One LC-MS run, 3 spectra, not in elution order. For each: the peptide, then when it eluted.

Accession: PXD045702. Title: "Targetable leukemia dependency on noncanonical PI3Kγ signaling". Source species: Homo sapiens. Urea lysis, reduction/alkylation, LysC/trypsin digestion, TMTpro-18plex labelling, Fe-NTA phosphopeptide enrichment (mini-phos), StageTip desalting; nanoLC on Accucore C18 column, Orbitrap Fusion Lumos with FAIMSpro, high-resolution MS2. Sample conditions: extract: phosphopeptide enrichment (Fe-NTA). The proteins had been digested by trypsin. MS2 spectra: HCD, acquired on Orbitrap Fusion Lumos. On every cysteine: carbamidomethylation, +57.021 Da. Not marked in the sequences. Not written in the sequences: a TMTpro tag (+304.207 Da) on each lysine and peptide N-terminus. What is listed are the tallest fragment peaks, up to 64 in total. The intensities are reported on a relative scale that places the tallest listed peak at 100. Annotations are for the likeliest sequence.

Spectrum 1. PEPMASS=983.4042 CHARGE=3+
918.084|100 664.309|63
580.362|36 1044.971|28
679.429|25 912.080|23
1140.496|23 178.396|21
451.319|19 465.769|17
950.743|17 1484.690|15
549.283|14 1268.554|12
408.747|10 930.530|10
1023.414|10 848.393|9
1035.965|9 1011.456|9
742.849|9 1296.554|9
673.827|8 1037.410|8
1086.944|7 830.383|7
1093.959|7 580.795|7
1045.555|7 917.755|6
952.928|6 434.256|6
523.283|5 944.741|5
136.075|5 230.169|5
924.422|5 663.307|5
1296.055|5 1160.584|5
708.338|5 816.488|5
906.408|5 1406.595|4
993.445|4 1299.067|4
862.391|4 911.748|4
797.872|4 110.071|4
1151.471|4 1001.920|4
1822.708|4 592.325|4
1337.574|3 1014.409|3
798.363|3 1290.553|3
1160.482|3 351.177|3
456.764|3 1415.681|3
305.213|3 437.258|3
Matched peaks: 451.319 (y1 +K); 580.362 (y2 +E); 679.429 (y3 +V); 816.488 (y4 +H); 408.747 (y4++); 437.258 (y5++ +G); 930.530 (y6 +G); 465.769 (y6++); 1045.555 (y7 +D); 523.283 (y7++); 1160.584 (y8 +D); 580.795 (y8++); 673.827 (y10++ +GE); 434.256 (b1 +E); 549.283 (b2 +D); 664.309 (b3 +D); 848.393 (b5 +PS); 1011.456 (b6 +Y); 1140.496 (b7 +E); 1268.554 (b8 +Q); 456.764 (y6-H2O++); 708.338 (y11-H3PO4++); 1001.920 (y15-H3PO4++); 1093.959 (y17-H3PO4++); 1151.471 (y18-H3PO4++); 830.383 (b5-H2O); 993.445 (b6-H2O); 1337.574 (b9-H3PO4); 950.743 (parent-H3PO4+++); 351.177 (int. GGHV); 110.071 (Imm-H); 136.075 (Imm-Y); 305.213 (cleaved tag)
Proposed sequence: EDDPSYEQS[+79.9663]S[+79.9663]GEDDGGHVEK
How sure: firm
Eluted at 19.5 min

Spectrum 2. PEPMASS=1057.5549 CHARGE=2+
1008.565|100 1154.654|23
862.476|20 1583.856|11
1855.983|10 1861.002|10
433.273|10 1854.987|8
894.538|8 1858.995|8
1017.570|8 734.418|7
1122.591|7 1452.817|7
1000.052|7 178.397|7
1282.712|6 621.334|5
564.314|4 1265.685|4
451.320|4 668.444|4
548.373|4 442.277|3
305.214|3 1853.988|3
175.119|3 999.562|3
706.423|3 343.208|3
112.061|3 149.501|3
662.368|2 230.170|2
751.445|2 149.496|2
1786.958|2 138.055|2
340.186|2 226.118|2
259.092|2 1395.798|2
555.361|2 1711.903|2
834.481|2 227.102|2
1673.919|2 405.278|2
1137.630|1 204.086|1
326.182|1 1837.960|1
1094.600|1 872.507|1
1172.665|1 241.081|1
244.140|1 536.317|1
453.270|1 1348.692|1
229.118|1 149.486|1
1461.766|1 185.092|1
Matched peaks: 175.119 (y1 +R); 433.273 (b1 +Q); 564.314 (b2 +M); 621.334 (b3 +G); 734.418 (b4 +L); 862.476 (b5 +Q); 1122.591 (b7 +PY); 1348.692 (b9 +PE); 1461.766 (b10 +I); 1673.919 (b12 +LV); 244.140 (y2-H3PO4); 343.208 (y3-H3PO4); 442.277 (y4-H3PO4); 555.361 (y5-H3PO4); 668.444 (y6-H3PO4); 894.538 (y8-H3PO4); 1154.654 (y10-H3PO4); 1282.712 (y11-H3PO4); 1395.798 (y12-H3PO4); 1452.817 (y13-H3PO4); 1583.856 (y14-H3PO4); 405.278 (a1); 536.317 (a2); 706.423 (a4); 834.481 (a5); 1094.600 (a7); 1008.565 (parent-H3PO4++); 226.118 (int. QP); 227.102 (int. PE); 340.186 (int. PEI); 453.270 (int. PEIL); 305.214 (cleaved tag)
Proposed sequence: QMGLQPYPEILVVS[+79.9663]R
How sure: firm
Eluted at 101.2 min

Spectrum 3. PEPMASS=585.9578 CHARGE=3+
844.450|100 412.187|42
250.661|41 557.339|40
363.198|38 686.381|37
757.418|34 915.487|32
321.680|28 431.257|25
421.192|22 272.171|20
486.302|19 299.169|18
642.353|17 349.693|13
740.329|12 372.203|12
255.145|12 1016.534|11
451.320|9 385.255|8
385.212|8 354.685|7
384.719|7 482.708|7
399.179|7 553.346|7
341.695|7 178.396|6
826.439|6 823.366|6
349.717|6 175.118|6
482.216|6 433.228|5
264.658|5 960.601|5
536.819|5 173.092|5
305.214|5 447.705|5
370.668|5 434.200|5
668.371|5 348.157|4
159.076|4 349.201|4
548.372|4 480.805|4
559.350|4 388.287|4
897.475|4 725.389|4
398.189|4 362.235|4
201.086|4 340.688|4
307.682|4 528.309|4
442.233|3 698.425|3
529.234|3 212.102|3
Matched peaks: 175.118 (y1 +R); 272.171 (y2 +P); 385.255 (y3 +L); 486.302 (y4 +T); 557.339 (y5 +A); 686.381 (y6 +E); 757.418 (y7 +A); 844.450 (y8 +S); 915.487 (y9 +A); 1016.534 (y10 +T); 362.235 (b1 +G); 529.234 (b2 +S[+79.9663]); 740.329 (b4 +PN); 255.145 (y2-NH3); 668.371 (y6-H2O); 826.439 (y8-H2O); 897.475 (y9-H2O); 431.257 (b2-H3PO4); 528.309 (b3-H3PO4); 642.353 (b4-H3PO4); 823.366 (b5-H2O); 159.076 (int. AS); 173.092 (int. TA); 201.086 (int. AE); 212.102 (int. PN); 305.214 (cleaved tag)
Proposed sequence: GS[+79.9663]PNTASAEATLPR
How sure: firm
Eluted at 27.6 min